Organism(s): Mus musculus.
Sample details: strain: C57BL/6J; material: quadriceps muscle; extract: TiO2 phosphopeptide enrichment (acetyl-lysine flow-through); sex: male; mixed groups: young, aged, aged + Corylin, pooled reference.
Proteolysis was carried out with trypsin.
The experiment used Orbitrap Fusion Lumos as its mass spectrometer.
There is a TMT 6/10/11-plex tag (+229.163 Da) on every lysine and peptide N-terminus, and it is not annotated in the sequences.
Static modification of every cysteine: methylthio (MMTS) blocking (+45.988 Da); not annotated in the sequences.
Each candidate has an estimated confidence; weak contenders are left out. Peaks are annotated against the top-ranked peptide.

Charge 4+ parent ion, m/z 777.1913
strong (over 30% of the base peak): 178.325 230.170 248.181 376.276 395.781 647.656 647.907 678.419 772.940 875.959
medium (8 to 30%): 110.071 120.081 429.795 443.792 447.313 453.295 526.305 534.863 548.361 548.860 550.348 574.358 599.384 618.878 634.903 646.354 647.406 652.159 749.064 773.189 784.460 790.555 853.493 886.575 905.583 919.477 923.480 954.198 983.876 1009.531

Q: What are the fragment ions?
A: 376.276 is y1 +K, 790.555 is y3 +GK, 395.781 is y3++, 905.583 is y4 +D, 453.295 is y4++, 574.358 is y6++ +IE, 875.959 is y11++, 919.477 is y12++ +S, 886.575 is b4, 443.792 is b4++, 548.860 is b6++ +PL, 599.384 is b7++ +T, 634.903 is b8++ +A, 678.419 is b9++ +S, 784.460 is b11++ +PD, 923.480 is b13++ +CE, 772.940 is p-NH3++++, 230.170 is cleaved tag, 773.189 is p-NH3++++ isotope

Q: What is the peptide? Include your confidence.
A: LKGEPLTASPDCEIIEDGKK
Certainty: 0.99
Lower-ranked matches: none

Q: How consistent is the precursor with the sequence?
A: Calculated m/z 777.1891 implies an error of +2.8 ppm.